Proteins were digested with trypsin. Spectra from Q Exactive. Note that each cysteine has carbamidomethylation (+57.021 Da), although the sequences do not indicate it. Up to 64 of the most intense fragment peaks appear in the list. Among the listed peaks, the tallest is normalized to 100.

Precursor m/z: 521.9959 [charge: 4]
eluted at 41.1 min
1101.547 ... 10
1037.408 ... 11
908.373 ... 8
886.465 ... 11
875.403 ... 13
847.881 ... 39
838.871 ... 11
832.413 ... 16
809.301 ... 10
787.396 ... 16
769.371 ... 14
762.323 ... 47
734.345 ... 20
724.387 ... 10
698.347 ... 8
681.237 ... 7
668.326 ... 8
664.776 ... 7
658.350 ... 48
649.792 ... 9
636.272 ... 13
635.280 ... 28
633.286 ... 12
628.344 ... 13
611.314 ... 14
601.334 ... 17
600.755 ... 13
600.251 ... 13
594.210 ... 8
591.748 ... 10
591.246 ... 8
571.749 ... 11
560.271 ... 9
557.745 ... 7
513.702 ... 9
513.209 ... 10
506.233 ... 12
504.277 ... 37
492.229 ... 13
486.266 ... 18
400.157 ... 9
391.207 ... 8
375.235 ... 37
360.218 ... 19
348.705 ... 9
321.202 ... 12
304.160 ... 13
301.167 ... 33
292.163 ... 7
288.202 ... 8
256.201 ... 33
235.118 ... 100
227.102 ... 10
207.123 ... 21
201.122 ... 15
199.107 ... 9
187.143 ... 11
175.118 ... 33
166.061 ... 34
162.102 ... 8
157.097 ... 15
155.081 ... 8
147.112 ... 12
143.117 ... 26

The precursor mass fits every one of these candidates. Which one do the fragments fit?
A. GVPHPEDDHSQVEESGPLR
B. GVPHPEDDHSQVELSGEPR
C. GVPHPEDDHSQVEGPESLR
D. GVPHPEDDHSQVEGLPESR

C, peptide GVPHPEDDHSQVEGPESLR. b and y ions with a match: 11 for A, 10 for B, 15 for C and 12 for D.

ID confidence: secure
Ion assignments:
mz,ion
175.118,y1
288.202,y2
375.235,y3
504.277,y4
601.334,y5
301.167,y5^2+
658.350,y6
787.396,y7
886.465,y8
1101.547,y10
847.881,y15^2+
157.097,b2
391.207,b4
600.251,b11^2+
649.792,b12^2+
486.266,y4-18
292.163,y5-18^2+
838.871,y15-18^2+
591.246,b11-18^2+
591.748,b11-17^2+
594.210,internal PEDDH
600.755,b11^2+ iso1